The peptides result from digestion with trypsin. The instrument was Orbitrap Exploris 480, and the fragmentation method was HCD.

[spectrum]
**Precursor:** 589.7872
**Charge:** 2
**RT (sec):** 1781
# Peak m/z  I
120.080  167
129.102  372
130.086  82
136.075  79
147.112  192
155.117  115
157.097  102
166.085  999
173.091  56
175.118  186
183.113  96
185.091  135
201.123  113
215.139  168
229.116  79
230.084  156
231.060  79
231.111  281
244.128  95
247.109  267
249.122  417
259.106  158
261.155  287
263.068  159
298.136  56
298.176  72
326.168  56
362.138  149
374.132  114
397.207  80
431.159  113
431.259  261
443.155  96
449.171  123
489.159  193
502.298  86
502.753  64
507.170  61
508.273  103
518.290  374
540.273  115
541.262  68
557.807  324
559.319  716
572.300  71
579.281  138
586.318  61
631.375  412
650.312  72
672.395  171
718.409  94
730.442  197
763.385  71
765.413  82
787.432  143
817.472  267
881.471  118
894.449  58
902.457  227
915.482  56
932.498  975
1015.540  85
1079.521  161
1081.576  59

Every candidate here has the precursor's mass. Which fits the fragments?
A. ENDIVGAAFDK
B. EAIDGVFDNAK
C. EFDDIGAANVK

C (EFDDIGAANVK). Ion matches (b and y): 1 for A, 1 for B and 8 for C.

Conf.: 95%
Annotated peaks: 120.080 -> imm F, 129.102 -> y1-H2O+, 130.086 -> y1-NH3+, 147.112 -> y1+, 249.122 -> a2+, 259.106 -> b2-H2O+, 374.132 -> b3-H2O+, 431.259 -> y4+, 489.159 -> b4-H2O+, 502.298 -> y5+, 507.170 -> b4+, 559.319 -> y6+, 672.395 -> y7+, 787.432 -> y8+, 902.457 -> y9+